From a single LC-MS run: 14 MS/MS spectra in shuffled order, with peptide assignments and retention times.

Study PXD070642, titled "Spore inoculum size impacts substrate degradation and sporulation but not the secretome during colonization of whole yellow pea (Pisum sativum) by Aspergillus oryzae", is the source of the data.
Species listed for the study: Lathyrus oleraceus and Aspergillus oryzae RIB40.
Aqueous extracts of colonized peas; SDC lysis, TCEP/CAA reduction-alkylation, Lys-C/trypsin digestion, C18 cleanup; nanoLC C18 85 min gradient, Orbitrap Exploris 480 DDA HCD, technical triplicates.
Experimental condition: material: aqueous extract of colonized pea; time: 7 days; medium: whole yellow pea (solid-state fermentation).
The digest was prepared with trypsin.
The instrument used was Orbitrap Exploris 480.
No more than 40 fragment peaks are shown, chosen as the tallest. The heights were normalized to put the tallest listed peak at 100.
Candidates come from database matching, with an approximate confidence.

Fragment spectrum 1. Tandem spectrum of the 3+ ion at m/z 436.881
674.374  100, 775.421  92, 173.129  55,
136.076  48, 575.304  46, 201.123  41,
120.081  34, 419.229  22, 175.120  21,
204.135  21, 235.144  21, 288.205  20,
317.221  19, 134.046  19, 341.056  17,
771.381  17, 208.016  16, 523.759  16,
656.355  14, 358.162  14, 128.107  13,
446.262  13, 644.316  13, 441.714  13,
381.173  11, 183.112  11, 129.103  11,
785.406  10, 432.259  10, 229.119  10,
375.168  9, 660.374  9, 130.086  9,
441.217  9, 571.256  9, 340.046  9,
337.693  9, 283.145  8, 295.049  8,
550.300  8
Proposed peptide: VYFQDSHGSIR, probability 99%
Matched peaks: 120.081 = imm F | 136.076 = imm Y | 175.120 = y(1) | 235.144 = a(2) | 288.205 = y(2) | 432.259 = y(4) | 441.217 = y(8)-H2O++ | 441.714 = y(8)-NH3++ | 523.759 = y(9)++ | 656.355 = y(6) | 771.381 = y(7)
Probable co-eluting peptide: VTVEEIGK [z=2] - 201.123 = b(2) | 204.135 = y(2) | 317.221 = y(3) | 446.262 = y(4) | 575.304 = y(5) | 674.374 = y(6) | 775.421 = y(7)
Elution time: 30.9 minutes

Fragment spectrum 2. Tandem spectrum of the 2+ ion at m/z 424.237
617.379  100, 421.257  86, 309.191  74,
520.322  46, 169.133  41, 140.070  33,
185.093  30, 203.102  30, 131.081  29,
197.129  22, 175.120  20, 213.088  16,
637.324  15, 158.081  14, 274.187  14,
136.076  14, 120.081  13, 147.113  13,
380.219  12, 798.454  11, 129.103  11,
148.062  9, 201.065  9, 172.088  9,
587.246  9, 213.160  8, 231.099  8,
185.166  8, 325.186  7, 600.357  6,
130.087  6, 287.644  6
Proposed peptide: ETPVFVR, probability 99%
Matched peaks: 120.081 = imm F | 169.133 = int PV-CO | 175.120 = y(1) | 197.129 = int PV | 203.102 = a(2) | 213.088 = b(2)-H2O | 231.099 = b(2) | 274.187 = y(2) | 309.191 = y(5)++ | 421.257 = y(3) | 520.322 = y(4) | 600.357 = y(5)-NH3 | 617.379 = y(5)
Elution time: 38.7 minutes

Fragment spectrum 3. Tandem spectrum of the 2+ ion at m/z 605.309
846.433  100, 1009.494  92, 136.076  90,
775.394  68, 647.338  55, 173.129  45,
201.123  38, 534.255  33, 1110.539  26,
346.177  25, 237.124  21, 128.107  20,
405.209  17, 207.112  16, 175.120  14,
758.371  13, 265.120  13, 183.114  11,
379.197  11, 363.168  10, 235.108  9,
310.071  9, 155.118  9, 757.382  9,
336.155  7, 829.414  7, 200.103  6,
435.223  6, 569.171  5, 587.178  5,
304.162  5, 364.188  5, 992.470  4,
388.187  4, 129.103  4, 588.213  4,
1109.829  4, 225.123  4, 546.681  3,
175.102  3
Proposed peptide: VTYAQIETER, probability 99%
Matched peaks: 136.076 = imm Y | 173.129 = a(2) | 175.120 = y(1) | 183.114 = b(2)-H2O | 200.103 = int AQ | 201.123 = b(2) | 207.112 = int YA-CO | 235.108 = int YA | 237.124 = int TY-CO | 265.120 = int TY | 304.162 = y(2) | 336.155 = int TYA | 346.177 = b(3)-H2O | 363.168 = int YAQ | 364.188 = b(3) | 379.197 = y(6)-H2O++ | 388.187 = y(3)-NH3 | 405.209 = y(3) | 435.223 = b(4) | 534.255 = y(4) | 647.338 = y(5) | 757.382 = y(6)-H2O | 758.371 = y(6)-NH3 | 775.394 = y(6) | 829.414 = y(7)-NH3 | 846.433 = y(7) | 992.470 = y(8)-NH3 | 1009.494 = y(8) | 1110.539 = y(9)
Elution time: 35.5 minutes

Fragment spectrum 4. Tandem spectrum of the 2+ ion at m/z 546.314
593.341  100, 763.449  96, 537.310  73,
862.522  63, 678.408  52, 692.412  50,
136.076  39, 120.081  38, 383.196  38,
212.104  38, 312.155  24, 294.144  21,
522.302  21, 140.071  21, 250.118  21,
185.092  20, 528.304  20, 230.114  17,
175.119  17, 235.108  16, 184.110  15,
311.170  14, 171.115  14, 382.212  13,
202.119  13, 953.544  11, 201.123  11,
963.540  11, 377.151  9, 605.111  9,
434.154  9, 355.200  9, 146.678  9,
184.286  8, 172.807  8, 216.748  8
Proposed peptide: QTVAVAFLSR, probability 99%
Matched peaks: 120.081 = imm F | 171.115 = int VA | 175.119 = y(1) | 201.123 = int TV | 202.119 = a(2) | 212.104 = b(2)-H2O | 230.114 = b(2) | 311.170 = b(3)-H2O | 312.155 = b(3)-NH3 | 382.212 = b(4)-H2O | 383.196 = b(4)-NH3 | 522.302 = y(4) | 537.310 = precursor-H2O++ | 593.341 = y(5) | 692.412 = y(6) | 763.449 = y(7) | 862.522 = y(8)
Elution time: 56.5 minutes

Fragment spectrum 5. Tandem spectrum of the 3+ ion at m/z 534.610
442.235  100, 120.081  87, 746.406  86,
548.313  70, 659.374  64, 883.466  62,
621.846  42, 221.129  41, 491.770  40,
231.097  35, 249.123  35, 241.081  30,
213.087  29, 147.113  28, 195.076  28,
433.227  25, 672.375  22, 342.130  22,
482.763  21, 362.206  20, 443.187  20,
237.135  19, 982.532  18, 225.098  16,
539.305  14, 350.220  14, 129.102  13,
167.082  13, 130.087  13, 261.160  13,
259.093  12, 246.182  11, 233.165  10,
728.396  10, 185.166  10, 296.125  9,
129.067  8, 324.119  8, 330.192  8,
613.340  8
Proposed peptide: EETFLVHSPNTTVK, probability 99%
Matched peaks: 120.081 = imm F | 129.102 = y(1)-H2O | 130.087 = y(1)-NH3 | 147.113 = y(1) | 221.129 = int TF-CO | 225.098 = int HS | 231.097 = a(2) | 233.165 = int FL-CO | 237.135 = int VH | 241.081 = b(2)-H2O | 246.182 = y(2) | 249.123 = int TF | 259.093 = b(2) | 261.160 = int FL | 330.192 = y(6)++ | 342.130 = b(3)-H2O | 350.220 = int LVH | 362.206 = int TFL | 433.227 = y(8)-H2O++ | 442.235 = y(8)++ | 482.763 = y(9)-H2O++ | 491.770 = y(9)++ | 539.305 = y(10)-H2O++ | 548.313 = y(10)++ | 613.340 = y(11)-NH3++ | 621.846 = y(11)++ | 659.374 = y(6) | 672.375 = y(12)++ | 728.396 = y(7)-H2O | 746.406 = y(7) | 883.466 = y(8) | 982.532 = y(9)
Elution time: 40.6 minutes

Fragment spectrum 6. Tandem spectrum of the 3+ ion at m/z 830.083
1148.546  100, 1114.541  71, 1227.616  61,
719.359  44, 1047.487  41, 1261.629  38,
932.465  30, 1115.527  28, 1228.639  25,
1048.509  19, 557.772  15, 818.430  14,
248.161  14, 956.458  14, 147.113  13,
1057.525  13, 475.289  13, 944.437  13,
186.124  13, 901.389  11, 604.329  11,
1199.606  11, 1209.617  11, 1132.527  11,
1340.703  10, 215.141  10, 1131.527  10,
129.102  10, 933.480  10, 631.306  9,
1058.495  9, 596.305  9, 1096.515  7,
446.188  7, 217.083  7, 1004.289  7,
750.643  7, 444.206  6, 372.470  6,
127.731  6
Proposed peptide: GTTDAGKPESIGIITDNVDENLTK, probability 99%
Matched peaks: 129.102 = y(1)-H2O | 147.113 = y(1) | 186.124 = int GK | 215.141 = int IT | 217.083 = int TD | 248.161 = y(2) | 446.188 = b(5) | 475.289 = y(4) | 557.772 = b(12)++ | 604.329 = y(5) | 631.306 = b(7) | 719.359 = y(6) | 818.430 = y(7) | 932.465 = y(8) | 944.437 = b(10) | 1047.487 = y(9) | 1057.525 = b(11) | 1096.515 = b(12)-H2O | 1114.541 = b(12) | 1131.527 = y(10)-NH3 | 1132.527 = y(10)-NH3 iso1 | 1148.546 = y(10) | 1209.617 = b(13)-H2O | 1227.616 = b(13) | 1261.629 = y(11) | 1340.703 = b(14)
Elution time: 56.2 minutes

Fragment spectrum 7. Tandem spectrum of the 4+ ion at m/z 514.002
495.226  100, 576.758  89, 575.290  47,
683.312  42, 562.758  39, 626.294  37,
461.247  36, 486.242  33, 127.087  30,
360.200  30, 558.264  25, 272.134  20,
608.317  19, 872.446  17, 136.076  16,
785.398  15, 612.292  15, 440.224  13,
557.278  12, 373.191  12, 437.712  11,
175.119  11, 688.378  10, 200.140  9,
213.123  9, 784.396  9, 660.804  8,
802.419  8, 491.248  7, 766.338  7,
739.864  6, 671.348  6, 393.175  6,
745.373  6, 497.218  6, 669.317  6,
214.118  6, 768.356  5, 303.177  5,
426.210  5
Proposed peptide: RDPAPAHEDYVNLNTGQR, probability 99%
Matched peaks: 136.076 = imm Y | 175.119 = y(1) | 214.118 = int VN | 272.134 = b(2) | 303.177 = y(2) | 360.200 = y(3) | 373.191 = b(7)++ | 437.712 = b(8)++ | 440.224 = b(4) | 461.247 = y(4) | 495.226 = b(9)++ | 557.278 = y(5)-H2O | 558.264 = y(5)-NH3 | 575.290 = y(5) | 576.758 = b(10)++ | 608.317 = b(6) | 626.294 = b(11)++ | 671.348 = y(6)-NH3 | 683.312 = b(12)++ | 688.378 = y(6) | 739.864 = b(13)++ | 745.373 = b(7) | 785.398 = y(7)-NH3 | 802.419 = y(7)
Elution time: 31.6 minutes

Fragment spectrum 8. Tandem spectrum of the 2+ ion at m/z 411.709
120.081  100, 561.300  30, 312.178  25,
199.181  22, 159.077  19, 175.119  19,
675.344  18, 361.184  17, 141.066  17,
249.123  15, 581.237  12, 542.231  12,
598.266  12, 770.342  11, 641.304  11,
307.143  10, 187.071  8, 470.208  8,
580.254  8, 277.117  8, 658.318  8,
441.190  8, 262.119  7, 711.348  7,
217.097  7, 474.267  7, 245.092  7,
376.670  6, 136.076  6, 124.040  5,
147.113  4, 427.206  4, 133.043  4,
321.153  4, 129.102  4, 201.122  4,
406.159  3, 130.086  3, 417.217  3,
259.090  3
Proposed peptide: FNSLADR, probability 99%
Matched peaks: 120.081 = imm F | 159.077 = int AD-CO | 175.119 = y(1) | 187.071 = int AD | 201.122 = int SL | 245.092 = b(2)-NH3 | 262.119 = b(2) | 321.153 = a(3) | 361.184 = y(3) | 474.267 = y(4) | 561.300 = y(5) | 658.318 = y(6)-NH3 | 675.344 = y(6)
Elution time: 25.4 minutes

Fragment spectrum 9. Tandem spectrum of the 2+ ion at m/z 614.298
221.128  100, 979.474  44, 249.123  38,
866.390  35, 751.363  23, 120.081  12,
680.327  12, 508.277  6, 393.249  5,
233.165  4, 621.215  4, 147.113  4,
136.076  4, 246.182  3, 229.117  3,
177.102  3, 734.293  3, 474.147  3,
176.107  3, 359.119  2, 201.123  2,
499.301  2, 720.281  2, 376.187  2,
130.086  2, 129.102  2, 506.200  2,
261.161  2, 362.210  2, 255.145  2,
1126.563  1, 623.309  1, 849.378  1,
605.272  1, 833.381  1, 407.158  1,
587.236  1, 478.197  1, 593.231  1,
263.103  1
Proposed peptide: TFLDAGDDFVK, probability 99%
Matched peaks: 120.081 = imm F | 129.102 = y(1)-H2O | 130.086 = y(1)-NH3 | 147.113 = y(1) | 201.123 = int LD-CO | 221.128 = a(2) | 229.117 = int LD | 233.165 = int FL-CO | 246.182 = y(2) | 249.123 = b(2) | 261.161 = int FL | 263.103 = int DF | 359.119 = int DAGD | 362.210 = b(3) | 376.187 = y(7)++ | 393.249 = y(3) | 508.277 = y(4) | 623.309 = y(5) | 680.327 = y(6) | 751.363 = y(7) | 866.390 = y(8) | 979.474 = y(9)
Elution time: 60.1 minutes

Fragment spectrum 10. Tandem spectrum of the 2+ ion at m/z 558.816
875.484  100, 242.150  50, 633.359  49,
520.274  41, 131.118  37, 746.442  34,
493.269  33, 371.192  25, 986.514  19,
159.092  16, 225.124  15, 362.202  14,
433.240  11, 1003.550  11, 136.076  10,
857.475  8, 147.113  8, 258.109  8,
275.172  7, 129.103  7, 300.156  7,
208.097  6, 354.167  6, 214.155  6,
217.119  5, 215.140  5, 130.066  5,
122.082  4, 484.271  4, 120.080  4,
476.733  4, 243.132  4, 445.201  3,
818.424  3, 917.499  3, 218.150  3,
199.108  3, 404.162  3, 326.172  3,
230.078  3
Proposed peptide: IQEIISASGAK, probability 99%
Matched peaks: 129.103 = y(1)-H2O | 147.113 = y(1) | 214.155 = a(2) | 215.140 = int EI-CO | 218.150 = y(2) | 225.124 = b(2)-NH3 | 242.150 = b(2) | 243.132 = int EI | 258.109 = int QE | 275.172 = y(3) | 354.167 = b(3)-NH3 | 362.202 = y(4) | 371.192 = b(3) | 433.240 = y(5) | 484.271 = b(4) | 493.269 = y(10)-H2O++ | 520.274 = y(6) | 633.359 = y(7) | 746.442 = y(8) | 857.475 = y(9)-H2O | 875.484 = y(9) | 986.514 = y(10)-NH3 | 1003.550 = y(10)
Elution time: 35.2 minutes

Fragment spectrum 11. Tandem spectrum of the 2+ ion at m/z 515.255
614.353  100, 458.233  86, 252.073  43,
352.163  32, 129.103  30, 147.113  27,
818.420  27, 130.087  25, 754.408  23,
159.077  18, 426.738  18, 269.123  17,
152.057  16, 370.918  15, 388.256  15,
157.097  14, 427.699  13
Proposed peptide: GGPGM[+15.9949]PEQLK, probability 99%
Matched peaks: 129.103 = y(1)-H2O | 130.087 = y(1)-NH3 | 147.113 = y(1) | 269.123 = b(4) | 352.163 = b(5)-CH4SO | 388.256 = y(3) | 458.233 = y(8)++ | 614.353 = y(5) | 754.408 = y(7)-CH4SO | 818.420 = y(7)
Elution time: 21.0 minutes

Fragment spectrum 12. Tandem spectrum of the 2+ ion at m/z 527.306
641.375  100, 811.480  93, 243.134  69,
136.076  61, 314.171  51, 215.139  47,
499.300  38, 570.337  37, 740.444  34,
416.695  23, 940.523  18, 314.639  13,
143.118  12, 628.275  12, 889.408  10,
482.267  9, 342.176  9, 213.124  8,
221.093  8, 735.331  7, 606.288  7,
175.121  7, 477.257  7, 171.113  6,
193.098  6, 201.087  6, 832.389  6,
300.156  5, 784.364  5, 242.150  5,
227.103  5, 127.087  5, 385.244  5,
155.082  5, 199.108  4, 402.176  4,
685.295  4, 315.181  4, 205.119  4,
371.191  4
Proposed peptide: IEAVAAPVQR, probability 99%
Matched peaks: 143.118 = int AV-CO | 171.113 = int AV | 175.121 = y(1) | 201.087 = int EA | 215.139 = a(2) | 242.150 = int AVA | 243.134 = b(2) | 300.156 = int EAV | 314.171 = b(3) | 371.191 = int EAVA | 499.300 = y(4) | 570.337 = y(5) | 641.375 = y(6) | 740.444 = y(7) | 811.480 = y(8) | 940.523 = y(9)
Elution time: 31.6 minutes

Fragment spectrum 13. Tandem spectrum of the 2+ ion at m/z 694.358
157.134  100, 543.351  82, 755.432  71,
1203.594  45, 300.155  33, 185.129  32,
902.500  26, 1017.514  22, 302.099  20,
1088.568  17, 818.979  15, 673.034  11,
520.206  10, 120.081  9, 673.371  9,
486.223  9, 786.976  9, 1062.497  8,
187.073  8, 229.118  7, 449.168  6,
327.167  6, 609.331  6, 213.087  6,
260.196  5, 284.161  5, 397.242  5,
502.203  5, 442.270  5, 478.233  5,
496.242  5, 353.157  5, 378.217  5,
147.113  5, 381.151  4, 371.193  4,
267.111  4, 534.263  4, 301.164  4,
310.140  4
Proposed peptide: AIDADFPDPSVIK, probability 99%
Matched peaks: 120.081 = imm F | 147.113 = y(1) | 157.134 = a(2) | 185.129 = b(2) | 187.073 = int DA | 213.087 = int PD | 229.118 = int ID | 260.196 = y(2) | 284.161 = int PSV | 300.155 = b(3) | 302.099 = int DAD | 310.140 = int PDP | 371.193 = b(4) | 378.217 = y(7)++ | 397.242 = int PSVI | 449.168 = int DADF | 486.223 = b(5) | 496.242 = int PDPSV | 543.351 = y(5) | 755.432 = y(7) | 902.500 = y(8) | 1017.514 = y(9) | 1088.568 = y(10) | 1203.594 = y(11)
Elution time: 59.8 minutes

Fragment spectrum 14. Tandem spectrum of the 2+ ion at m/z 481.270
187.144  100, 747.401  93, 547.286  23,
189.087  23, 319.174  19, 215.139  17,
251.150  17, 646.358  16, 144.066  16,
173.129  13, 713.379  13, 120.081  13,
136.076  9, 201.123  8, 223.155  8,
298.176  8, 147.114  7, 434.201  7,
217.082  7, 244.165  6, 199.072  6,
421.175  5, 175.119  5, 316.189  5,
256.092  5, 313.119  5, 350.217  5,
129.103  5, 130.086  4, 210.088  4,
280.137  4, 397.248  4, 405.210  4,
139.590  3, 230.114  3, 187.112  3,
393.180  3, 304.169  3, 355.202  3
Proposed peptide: TITVLDGSR, probability 99%
Matched peaks: 173.129 = int TV-CO | 175.119 = y(1) | 187.144 = a(2) | 201.123 = int TV | 215.139 = b(2) | 298.176 = b(3)-H2O | 316.189 = b(3) | 319.174 = y(3) | 397.248 = b(4)-H2O | 434.201 = y(4) | 547.286 = y(5) | 646.358 = y(6) | 747.401 = y(7)
Elution time: 38.0 minutes